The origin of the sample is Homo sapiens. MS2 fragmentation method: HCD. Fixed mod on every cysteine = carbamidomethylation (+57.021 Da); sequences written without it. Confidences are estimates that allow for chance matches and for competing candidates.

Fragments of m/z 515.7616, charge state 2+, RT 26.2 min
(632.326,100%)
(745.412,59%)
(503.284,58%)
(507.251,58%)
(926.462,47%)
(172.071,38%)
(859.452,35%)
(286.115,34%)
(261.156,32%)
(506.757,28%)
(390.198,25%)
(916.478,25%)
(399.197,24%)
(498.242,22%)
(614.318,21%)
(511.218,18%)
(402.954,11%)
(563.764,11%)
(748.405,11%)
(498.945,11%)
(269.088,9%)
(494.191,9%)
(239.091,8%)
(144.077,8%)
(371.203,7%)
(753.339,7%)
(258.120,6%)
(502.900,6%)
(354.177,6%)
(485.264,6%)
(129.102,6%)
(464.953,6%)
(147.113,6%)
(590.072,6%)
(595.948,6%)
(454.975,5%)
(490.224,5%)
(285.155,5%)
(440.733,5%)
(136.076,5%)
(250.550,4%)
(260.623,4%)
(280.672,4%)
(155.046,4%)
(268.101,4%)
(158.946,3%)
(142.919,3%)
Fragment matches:
* 129.102 = y1-H2O+
* 144.077 = a2+
* 147.113 = y1+
* 155.046 = b2-NH3+
* 172.071 = b2+
* 258.120 = a3+
* 261.156 = y2+
* 268.101 = b3-H2O+
* 269.088 = b3-NH3+
* 285.155 = GNI internal
* 286.115 = b3+
* 371.203 = a4+
* 390.198 = y3+
* 399.197 = b4+
* 485.264 = IELE internal
* 503.284 = y4+
* 506.757 = precursor-H2O++
* 507.251 = precursor-NH3++
* 511.218 = b5-NH3+
* 614.318 = y5-H2O+
* 632.326 = y5+
* 745.412 = y6+
* 753.339 = b7-NH3+
* 859.452 = y7+
* 916.478 = y8+
Call: NGNIELENK
P(correct): 0.99
Theoretical neutral mass: 1029.5091 Da
Precursor error: -0.4 ppm
Protein's organism: Homo sapiens